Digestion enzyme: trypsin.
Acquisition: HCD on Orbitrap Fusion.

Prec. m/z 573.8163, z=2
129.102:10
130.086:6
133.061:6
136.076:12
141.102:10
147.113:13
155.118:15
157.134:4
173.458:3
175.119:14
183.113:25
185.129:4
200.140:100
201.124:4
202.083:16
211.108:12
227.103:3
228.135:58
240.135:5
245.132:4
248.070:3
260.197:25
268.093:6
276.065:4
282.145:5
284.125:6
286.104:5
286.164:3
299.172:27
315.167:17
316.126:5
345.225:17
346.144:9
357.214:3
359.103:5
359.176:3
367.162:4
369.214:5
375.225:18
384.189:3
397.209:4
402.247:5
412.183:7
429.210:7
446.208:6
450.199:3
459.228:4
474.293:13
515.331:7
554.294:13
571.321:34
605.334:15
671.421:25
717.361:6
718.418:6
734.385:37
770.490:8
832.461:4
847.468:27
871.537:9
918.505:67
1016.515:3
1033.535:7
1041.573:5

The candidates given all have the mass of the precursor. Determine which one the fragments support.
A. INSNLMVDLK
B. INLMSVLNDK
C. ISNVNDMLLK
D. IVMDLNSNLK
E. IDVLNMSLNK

A - INSNLMVDLK.

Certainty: 0.99
Annotation: 147.11 [y1] | 260.20 [y2] | 375.23 [y3] | 474.29 [y4] | 605.33 [y5] | 718.42 [y6] | 832.46 [y7] | 1033.54 [y9] | 228.14 [b2] | 315.17 [b3] | 429.21 [b4] | 129.10 [y1-H2O] | 130.09 [y1-NH3] | 357.21 [y3-H2O] | 1016.52 [y9-NH3] | 211.11 [b2-NH3] | 412.18 [b4-NH3] | 200.14 [a2] | 316.13 [internal-NSN] | 346.14 [internal-MVD] | 359.18 [internal-NLM] | 446.21 [internal-SNLM] | 459.23 [internal-LMVD]
Probably mixed in: NIAIYPEGLR (2+), giving 175.12 [y1] | 299.17 [b3] | 345.23 [y3] | 571.32 [y5] | 734.39 [y6] | 847.47 [y7] | 918.51 [y8]